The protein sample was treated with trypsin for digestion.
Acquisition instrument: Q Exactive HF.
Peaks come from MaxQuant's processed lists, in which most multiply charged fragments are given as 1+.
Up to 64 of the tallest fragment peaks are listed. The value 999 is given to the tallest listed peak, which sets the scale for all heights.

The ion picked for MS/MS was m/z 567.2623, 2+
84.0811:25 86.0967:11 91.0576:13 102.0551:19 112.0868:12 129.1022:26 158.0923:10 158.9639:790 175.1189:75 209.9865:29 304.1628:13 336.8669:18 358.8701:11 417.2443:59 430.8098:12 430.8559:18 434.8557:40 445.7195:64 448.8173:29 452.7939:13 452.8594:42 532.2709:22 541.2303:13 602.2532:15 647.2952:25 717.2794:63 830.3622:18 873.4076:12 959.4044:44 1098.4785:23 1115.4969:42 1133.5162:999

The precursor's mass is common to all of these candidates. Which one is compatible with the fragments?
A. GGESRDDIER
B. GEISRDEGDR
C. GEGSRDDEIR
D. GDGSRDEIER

Answer: A
Match counts for b and y ions: 10 for A, 2 for B, 8 for C and 6 for D.

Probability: 0.99
Assignments: 175.1189: y1 | 304.1628: y2 | 417.2443: y3 | 532.2709: y4 | 647.2952: y5 | 445.7195: y7^2 | 602.2532: b6 | 717.2794: b7 | 830.3622: b8 | 959.4044: b9 | 158.0923: y1-NH3 | 873.4076: y7-NH3 | 1133.5162: p | 86.0967: L/I immonium | 102.0551: E immonium | 112.0868: R-NH3 immonium